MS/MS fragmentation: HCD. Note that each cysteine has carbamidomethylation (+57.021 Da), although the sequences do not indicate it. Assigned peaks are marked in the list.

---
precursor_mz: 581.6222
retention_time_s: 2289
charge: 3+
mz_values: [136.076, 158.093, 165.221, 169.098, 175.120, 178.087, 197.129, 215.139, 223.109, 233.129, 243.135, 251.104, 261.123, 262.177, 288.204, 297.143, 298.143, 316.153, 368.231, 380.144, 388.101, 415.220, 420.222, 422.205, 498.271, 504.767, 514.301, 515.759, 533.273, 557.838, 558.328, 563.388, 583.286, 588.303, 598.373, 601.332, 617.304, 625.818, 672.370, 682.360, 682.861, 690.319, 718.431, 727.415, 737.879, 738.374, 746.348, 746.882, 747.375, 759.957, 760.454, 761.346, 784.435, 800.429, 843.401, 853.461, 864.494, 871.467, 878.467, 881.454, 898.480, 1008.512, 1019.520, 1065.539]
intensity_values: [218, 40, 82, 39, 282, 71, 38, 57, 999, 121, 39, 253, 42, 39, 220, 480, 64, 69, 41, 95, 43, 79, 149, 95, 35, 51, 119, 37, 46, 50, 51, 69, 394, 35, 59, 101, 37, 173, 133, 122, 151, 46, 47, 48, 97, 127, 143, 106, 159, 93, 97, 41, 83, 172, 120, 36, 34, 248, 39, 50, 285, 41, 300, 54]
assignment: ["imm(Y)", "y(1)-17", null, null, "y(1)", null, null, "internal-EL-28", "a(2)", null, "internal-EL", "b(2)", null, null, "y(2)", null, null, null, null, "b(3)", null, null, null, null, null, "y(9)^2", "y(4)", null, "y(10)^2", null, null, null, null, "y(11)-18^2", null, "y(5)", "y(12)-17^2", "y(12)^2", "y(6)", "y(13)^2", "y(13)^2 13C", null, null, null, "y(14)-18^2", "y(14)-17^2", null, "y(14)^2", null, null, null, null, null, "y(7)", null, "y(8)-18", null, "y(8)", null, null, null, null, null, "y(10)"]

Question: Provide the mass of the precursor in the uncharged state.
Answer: In daltons, 1741.845, from (m/z − 1.00728) × 3.

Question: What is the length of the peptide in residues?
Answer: A total of 16 residues.

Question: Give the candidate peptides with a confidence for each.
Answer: {"SYELGQGHAQASPEIR": "99%"}

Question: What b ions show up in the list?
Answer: b2 and b3.

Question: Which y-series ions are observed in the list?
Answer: y1, y2, y4, y5, y6, y7, y8, y9, y10, y12, y13 and y14.

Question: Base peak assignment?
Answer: The peak at m/z 223.109 is the ion a(2), which here means the first 2 residues (SY), charge 1+, minus CO.